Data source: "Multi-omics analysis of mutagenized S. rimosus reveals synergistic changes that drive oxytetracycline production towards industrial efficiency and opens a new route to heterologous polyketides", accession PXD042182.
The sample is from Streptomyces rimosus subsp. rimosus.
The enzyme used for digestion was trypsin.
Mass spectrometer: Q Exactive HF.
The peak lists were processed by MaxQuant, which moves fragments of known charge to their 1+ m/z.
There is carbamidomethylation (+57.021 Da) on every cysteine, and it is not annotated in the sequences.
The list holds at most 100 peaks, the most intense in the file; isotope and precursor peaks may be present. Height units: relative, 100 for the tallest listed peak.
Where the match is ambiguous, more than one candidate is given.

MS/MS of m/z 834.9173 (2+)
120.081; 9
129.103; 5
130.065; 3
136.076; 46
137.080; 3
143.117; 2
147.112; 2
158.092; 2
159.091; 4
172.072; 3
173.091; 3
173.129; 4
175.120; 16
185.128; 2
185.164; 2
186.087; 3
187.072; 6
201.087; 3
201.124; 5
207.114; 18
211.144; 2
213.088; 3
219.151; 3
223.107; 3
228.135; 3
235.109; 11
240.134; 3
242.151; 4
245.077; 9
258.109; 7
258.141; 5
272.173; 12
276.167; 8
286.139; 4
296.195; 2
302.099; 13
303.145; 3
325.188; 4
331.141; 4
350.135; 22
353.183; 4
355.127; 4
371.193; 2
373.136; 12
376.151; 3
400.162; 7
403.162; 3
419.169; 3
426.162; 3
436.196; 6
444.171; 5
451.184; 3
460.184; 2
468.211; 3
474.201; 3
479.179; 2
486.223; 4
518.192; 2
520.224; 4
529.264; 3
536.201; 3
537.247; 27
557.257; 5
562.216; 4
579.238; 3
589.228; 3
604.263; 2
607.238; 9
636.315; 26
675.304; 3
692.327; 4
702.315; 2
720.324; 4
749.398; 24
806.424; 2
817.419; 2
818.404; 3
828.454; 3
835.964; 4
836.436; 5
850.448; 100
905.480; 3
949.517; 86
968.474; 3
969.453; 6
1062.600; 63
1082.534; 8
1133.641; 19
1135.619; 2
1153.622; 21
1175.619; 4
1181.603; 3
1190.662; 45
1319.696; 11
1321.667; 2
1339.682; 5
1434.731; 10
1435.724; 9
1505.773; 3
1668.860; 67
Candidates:
- YADEGALVTLVTCTR (firm)
Elemental formula: C71H117N19O25S
Theoretical neutral mass: 1667.8189 Da
Matched intensity: 69%
Bond coverage: 14 of 14
From protein: 1D-myo-inositol 2-acetamido-2-deoxy-alpha-D-glucopyranoside deacetylase (mshB2, A0ABY3YYW7)
Location: 30-44
Organism: Streptomyces rimosus
Observed mass: 1667.820 Da
Matched peaks: 175.120 -> y1, 276.167 -> y2, 436.196 -> y3, 537.247 -> y4, 636.315 -> y5, 749.398 -> y6, 850.448 -> y7, 949.517 -> y8, 1062.600 -> y9, 1133.641 -> y10, 1190.662 -> y11, 1319.696 -> y12, 1434.731 -> y13, 1505.773 -> y14, 235.109 -> b2, 350.135 -> b3, 479.179 -> b4, 536.201 -> b5, 607.238 -> b6, 720.324 -> b7, 158.092 -> y1-NH3, 419.169 -> y3-NH3, 520.224 -> y4-NH3, 518.192 -> b5-H2O, 589.228 -> b6-H2O, 702.315 -> b7-H2O, 207.114 -> a2, 451.184 -> a4, 692.327 -> a7, 173.129 -> int(VT-CO), 185.128 -> int(AL), 187.072 -> int(AD), 201.124 -> int(VT), 242.151 -> int(GAL), 245.077 -> int(DE), 258.109 -> int(EGA), 302.099 -> int(DEG), 371.193 -> int(EGAL), 373.136 -> int(ADEG), 136.076 -> imm(Y), 137.080 -> imm(Y) 13C, 1435.724 -> y13 13C